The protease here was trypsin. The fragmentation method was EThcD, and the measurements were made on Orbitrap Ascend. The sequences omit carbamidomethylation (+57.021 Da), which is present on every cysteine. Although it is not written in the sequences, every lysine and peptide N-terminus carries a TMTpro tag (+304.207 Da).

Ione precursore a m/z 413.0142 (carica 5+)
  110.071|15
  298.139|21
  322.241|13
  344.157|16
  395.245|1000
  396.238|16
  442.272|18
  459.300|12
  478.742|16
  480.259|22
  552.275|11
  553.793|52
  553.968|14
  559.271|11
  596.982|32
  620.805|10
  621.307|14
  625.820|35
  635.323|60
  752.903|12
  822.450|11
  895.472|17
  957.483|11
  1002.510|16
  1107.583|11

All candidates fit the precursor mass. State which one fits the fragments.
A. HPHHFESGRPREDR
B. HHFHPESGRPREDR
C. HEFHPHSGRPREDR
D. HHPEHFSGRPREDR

Candidate D. For the b, y, c and z ions, the match counts are 9 for A, 9 for B, 9 for C and 13 for D.

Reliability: 99%
What each peak is:
* 559.271 = z4
* 478.742 = z8^2
* 552.275 = z9^2
* 620.805 = z10^2
* 442.272 = b1
* 459.300 = c1
* 822.450 = c4
* 480.259 = c5^2
* 553.793 = c6^2
* 625.820 = c8^2
* 553.968 = c11^3
* 596.982 = c12^3
* 635.323 = c13^3
* 957.483 = z8+1
* 110.071 = immonium H
* 621.307 = z10^2 M+1